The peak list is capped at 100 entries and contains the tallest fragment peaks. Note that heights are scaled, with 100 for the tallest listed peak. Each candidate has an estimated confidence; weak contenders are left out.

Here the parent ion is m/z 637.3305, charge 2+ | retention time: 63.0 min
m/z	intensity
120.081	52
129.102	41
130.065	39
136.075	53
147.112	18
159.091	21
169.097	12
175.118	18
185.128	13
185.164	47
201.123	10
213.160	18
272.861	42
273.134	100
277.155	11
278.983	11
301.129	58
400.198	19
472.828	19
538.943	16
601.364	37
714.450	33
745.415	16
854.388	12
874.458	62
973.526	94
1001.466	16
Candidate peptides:
1. NWVEQIESLR | 0.90
Modifications: none; Molecular formula: C56H88N16O18; Mass error: +0.2 ppm; Explained intensity: 45%; Cleavages seen: 4 of 9; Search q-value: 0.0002; Protein: Serine/threonine-protein kinase MEC1 (MEC1, P38111); Position in protein: 1553-1562; Species: Saccharomyces cerevisiae
What each peak is: imm. W 159.091, y1 175.118, int. SL 201.123, a2 273.134, b2 301.129, b3 400.198, y6 745.415, y7 874.458, y8 973.526

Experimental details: Sample: Saccharomyces cerevisiae. The sample: strain: BY4741; material: cells; genotype: ARD1-protein A tagged; treatment: bait Ard1p (NatA); extract: IgG affinity purification of translating ribosomes (sel-TRAP). The digest was prepared with trypsin. The fragmentation method was HCD, and the measurements were made on Q Exactive.